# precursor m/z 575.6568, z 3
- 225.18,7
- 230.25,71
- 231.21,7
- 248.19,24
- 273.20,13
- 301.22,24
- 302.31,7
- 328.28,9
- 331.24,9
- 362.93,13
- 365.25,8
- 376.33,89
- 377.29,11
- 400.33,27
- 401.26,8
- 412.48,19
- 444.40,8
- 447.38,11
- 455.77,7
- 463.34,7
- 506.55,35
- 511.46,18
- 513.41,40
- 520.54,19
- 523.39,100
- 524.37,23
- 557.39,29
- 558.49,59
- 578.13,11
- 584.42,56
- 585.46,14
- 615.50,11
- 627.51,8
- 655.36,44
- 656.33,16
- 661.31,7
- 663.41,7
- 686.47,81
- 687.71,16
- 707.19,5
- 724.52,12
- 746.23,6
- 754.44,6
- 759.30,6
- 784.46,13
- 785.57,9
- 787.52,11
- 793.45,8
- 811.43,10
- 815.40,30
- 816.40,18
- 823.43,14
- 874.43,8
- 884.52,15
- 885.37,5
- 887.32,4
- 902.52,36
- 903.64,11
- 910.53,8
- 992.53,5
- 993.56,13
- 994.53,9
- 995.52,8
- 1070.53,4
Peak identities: 376.33 -> y1 | 523.39 -> y2 | 686.47 -> y3 | 823.43 -> y4 | 412.48 -> y4++ | 910.53 -> y5 | 455.77 -> y5++ | 1070.53 -> y6 | 663.41 -> y9++ | 301.22 -> b1 | 400.33 -> b2 | 513.41 -> b3 | 584.42 -> b4 | 655.36 -> b5 | 328.28 -> b5++ | 815.40 -> b6 | 902.52 -> b7 | 520.54 -> b8++ | 884.52 -> b7-H2O | 511.46 -> b8-H2O++ | 273.20 -> a1 | 377.29 -> y1 13C | 401.26 -> b2 13C | 524.37 -> y2 13C | 585.46 -> b4 13C | 656.33 -> b5 13C | 816.40 -> b6 13C | 885.37 -> b7-H2O 13C | 903.64 -> b7 13C
Peptide call: [+229.1629]-AVLAAC[+57.0215]SHYFK[+229.1629]
Reliability: high, 99%
Runners-up: none close
Chemical formula: C74[13C]8H127N17[15N]2O19S
Theoretical neutral mass: 1723.9485 Da
Intensity explained: 61%
Bond coverage: 10 of 10
Protein: Zinc finger and BTB domain-containing protein 7B (Zbtb7b, Q64321)
Protein positions: 50-60
Taxon: Mus musculus
Observed mass: 1723.949 Da
Stretches of unproven order: none

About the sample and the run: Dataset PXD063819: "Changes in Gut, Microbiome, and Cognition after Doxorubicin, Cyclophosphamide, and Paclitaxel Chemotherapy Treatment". The analysed material came from Mus musculus. Mice were treated with chemotherapy (doxorubicin, cyclophosphamide and paclitaxel) to relate intestinal inflammation, gut microbiome changes and cognitive changes. Proteins were quantified in one TMT multiplex combining treated and control samples, split into basic-pH super-fractions. The proteins had been digested by trypsin. These spectra were measured on Orbitrap Eclipse. MS2 resolution: low (0.5 m/z tolerance).